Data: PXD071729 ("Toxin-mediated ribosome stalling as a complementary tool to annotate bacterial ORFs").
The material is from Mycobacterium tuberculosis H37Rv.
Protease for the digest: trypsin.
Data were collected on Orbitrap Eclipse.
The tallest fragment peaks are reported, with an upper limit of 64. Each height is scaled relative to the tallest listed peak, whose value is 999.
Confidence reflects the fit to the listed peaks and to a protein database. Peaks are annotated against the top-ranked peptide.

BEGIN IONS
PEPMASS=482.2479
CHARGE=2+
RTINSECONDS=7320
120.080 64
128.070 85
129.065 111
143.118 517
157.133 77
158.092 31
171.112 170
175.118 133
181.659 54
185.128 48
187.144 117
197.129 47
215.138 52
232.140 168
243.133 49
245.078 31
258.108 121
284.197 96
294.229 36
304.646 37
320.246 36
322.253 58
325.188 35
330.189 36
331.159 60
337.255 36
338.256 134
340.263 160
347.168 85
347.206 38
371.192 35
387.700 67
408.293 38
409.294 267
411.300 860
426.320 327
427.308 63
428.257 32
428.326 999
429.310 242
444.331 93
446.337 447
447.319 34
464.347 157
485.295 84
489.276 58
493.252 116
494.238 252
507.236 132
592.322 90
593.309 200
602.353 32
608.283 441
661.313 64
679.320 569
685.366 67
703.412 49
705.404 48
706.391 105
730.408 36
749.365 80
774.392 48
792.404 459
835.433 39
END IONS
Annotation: {"immonium F": 120.080, "b2": 129.065, "y1-NH3": 158.092, "y1": 175.118, "y2": 232.140, "b3": 258.108, "y3": 347.168, "b4": 371.192, "y4": 494.238, "y5": 593.309, "y6": 706.391, "y7": 835.433}
Shortlist:
1. GAELVFN(deam)GR (90%)
Modifications: deamidation on N7
Bonds covered: 7 of 8
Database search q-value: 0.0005
Observed mass: 962.481 Da
Order not shown by the fragments: G1-A2